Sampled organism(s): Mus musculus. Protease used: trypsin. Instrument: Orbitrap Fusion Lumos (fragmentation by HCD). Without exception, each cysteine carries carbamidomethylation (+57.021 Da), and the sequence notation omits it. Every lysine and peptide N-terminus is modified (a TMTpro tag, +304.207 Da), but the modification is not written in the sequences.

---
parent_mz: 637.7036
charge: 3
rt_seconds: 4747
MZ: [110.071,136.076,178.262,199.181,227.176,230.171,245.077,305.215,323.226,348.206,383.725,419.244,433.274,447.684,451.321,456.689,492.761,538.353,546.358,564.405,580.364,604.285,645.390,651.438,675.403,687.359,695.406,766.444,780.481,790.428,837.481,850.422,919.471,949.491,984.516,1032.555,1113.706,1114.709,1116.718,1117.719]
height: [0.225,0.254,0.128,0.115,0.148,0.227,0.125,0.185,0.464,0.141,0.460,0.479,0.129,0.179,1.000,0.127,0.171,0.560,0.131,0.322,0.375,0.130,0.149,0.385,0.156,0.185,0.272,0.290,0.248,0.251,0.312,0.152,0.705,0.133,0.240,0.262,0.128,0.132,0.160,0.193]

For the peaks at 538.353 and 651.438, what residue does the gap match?
A residue mass of 113.084, that of leucine or isoleucine (L/I), matches the observed gap of 113.085.

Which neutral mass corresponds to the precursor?
It is 1910.089 Da, since (m/z − 1.00728) × 3 gives that value.

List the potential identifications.
YVGAAAM(+15.99)YLISK [very strong, 99%]

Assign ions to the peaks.
- 451.321: y1
- 538.353: y2
- 651.438: y3
- 695.406: b4
- 766.444: b5
- 837.481: b6
- 984.516: b7
- 136.076: immonium Y
- 305.215: tag ion